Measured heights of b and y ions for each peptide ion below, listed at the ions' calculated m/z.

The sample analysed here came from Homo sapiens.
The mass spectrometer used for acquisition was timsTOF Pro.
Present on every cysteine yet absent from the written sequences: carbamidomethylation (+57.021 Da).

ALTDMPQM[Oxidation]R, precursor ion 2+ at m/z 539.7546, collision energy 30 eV
401.203, 749 (b4);
450.213, 999 (y3);
532.244, 375 (b5);
547.266, 708 (y4);
678.306, 766 (y5);
757.355, 483 (b7);
793.333, 866 (y6);
894.381, 699 (y7)

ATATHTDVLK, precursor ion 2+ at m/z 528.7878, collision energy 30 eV
474.292, 549 (y4);
482.236, 759 (b5);
575.340, 559 (y5);
698.310, 679 (b7);
712.399, 739 (y6);
797.379, 639 (b8);
813.446, 889 (y7);
884.484, 989 (y8);
910.463, 999 (b9)

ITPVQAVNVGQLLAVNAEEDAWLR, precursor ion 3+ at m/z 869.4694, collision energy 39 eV
411.260, 89 (b4);
539.319, 403 (b5);
610.356, 447 (b6);
693.854, 999 (y12²⁺);
709.424, 738 (b7);
789.389, 291 (y6);
823.467, 380 (b8);
918.432, 604 (y7);
922.536, 492 (b9);
979.557, 552 (b10);
989.469, 641 (y8);
1103.512, 641 (y9);
1107.616, 500 (b11);
1202.580, 388 (y10);
1220.700, 432 (b12);
1273.617, 425 (y11);
1386.701, 328 (y12);
1684.865, 522 (y15)

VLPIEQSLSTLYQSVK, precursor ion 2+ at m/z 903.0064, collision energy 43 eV
246.181, 747 (y2);
333.213, 201 (y3);
423.297, 462 (b4);
461.272, 932 (y4);
552.339, 680 (b5);
624.335, 588 (y5);
680.398, 756 (b6);
737.419, 453 (y6);
838.467, 865 (y7);
880.514, 722 (b8);
925.499, 680 (y8);
1038.583, 999 (y9);
1125.615, 311 (y10);
1253.674, 621 (y11);
1382.716, 680 (y12);
1495.800, 487 (y13);
1592.853, 101 (y14)

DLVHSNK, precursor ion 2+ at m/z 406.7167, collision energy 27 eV
261.156, 941 (y2);
348.188, 471 (y3);
465.246, 471 (b4);
485.247, 999 (y4);
584.315, 517 (y5)

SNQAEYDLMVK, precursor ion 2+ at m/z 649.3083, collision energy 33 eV
330.141, 999 (b3);
490.306, 852 (y4);
768.396, 641 (y6);
897.439, 515 (y7);
968.476, 652 (y8);
1096.534, 400 (y9);
1151.504, 957 (b10)

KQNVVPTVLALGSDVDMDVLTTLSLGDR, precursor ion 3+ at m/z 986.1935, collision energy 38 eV
290.146, 406 (y2);
347.167, 315 (y3);
460.251, 646 (y4);
470.272, 748 (b4);
490.300, 456 (b9²⁺);
525.819, 650 (b10²⁺);
547.283, 999 (y5);
569.341, 786 (b5);
582.361, 304 (b11²⁺);
610.872, 334 (b12²⁺);
654.388, 501 (b13²⁺);
660.367, 501 (y6);
660.845, 346 (y12²⁺);
711.901, 334 (b14²⁺);
761.415, 566 (y7);
761.435, 851 (b15²⁺);
767.441, 300 (b7);
767.893, 437 (y14²⁺);
818.949, 361 (b16²⁺);
862.463, 676 (y8);
866.509, 300 (b8);
884.469, 471 (b17²⁺);
897.433, 361 (y17²⁺);
941.983, 384 (b18²⁺);
975.547, 543 (y9);
979.594, 319 (b9);
989.494, 350 (y19²⁺);
991.517, 342 (b19²⁺);
1048.059, 327 (b20²⁺);
1050.631, 201 (b10);
1074.615, 285 (y10);
1098.583, 186 (b21²⁺);
1163.715, 209 (b11);
1189.642, 95 (y11);
1194.620, 308 (y23²⁺);
1205.649, 467 (b23²⁺);
1244.154, 323 (y24²⁺);
1249.165, 384 (b24²⁺);
1320.683, 270 (y12);
1422.795, 235 (b14);
1435.710, 323 (y13);
1534.778, 243 (y14)

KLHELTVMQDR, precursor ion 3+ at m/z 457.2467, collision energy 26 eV
275.126, 452 (y4²⁺);
290.146, 303 (y2);
361.713, 260 (b6²⁺);
379.245, 43 (b3);
418.204, 594 (y3);
508.288, 342 (b4);
549.245, 342 (y4);
621.372, 362 (b5);
648.313, 999 (y5);
722.420, 531 (b6);
749.361, 547 (y6);
821.488, 208 (b7);
952.528, 350 (b8);
991.488, 43 (y8);
1128.547, 150 (y9)

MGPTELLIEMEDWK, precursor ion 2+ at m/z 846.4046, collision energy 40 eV
286.122, 82 (b3);
333.192, 99 (y2);
387.170, 84 (b4);
448.219, 156 (y3);
516.212, 388 (b5);
577.262, 226 (y4);
629.296, 220 (b6);
708.302, 385 (y5);
742.380, 496 (b7);
837.345, 969 (y6);
855.464, 320 (b8);
950.429, 999 (y7);
984.507, 119 (b9);
1063.513, 614 (y8);
1115.547, 57 (b10);
1176.597, 371 (y9);
1244.590, 58 (b11);
1305.640, 282 (y10);
1359.617, 32 (b12);
1406.687, 66 (y11);
1503.740, 21 (y12);
1560.761, 48 (y13)

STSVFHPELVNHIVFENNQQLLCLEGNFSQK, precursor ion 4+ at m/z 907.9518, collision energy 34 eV
362.203, 389 (y3);
509.272, 373 (y4);
541.750, 313 (y9²⁺);
623.315, 383 (y5);
674.836, 474 (b12²⁺);
680.336, 999 (y6);
718.864, 313 (y12²⁺);
780.912, 797 (b14²⁺);
809.379, 515 (y7);
839.914, 893 (y14²⁺);
918.968, 515 (b16²⁺);
922.463, 585 (y8);
975.989, 303 (b17²⁺);
1033.010, 404 (b18²⁺);
1082.494, 166 (y9);
1097.040, 590 (b19²⁺);
1161.069, 494 (b20²⁺);
1195.578, 989 (y10);
1209.597, 464 (y20²⁺);
1217.611, 222 (b21²⁺);
1274.153, 414 (b22²⁺);
1308.662, 272 (y11);
1436.720, 596 (y12)

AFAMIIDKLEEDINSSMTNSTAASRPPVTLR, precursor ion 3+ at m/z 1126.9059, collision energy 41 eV
534.274, 657 (b5);
585.372, 704 (y5);
682.425, 95 (y6);
889.438, 619 (b16²⁺);
1002.021, 999 (y19²⁺);
1003.565, 666 (b9);
1059.534, 790 (y20²⁺);
1245.119, 371 (y23²⁺);
1366.680, 695 (y25²⁺)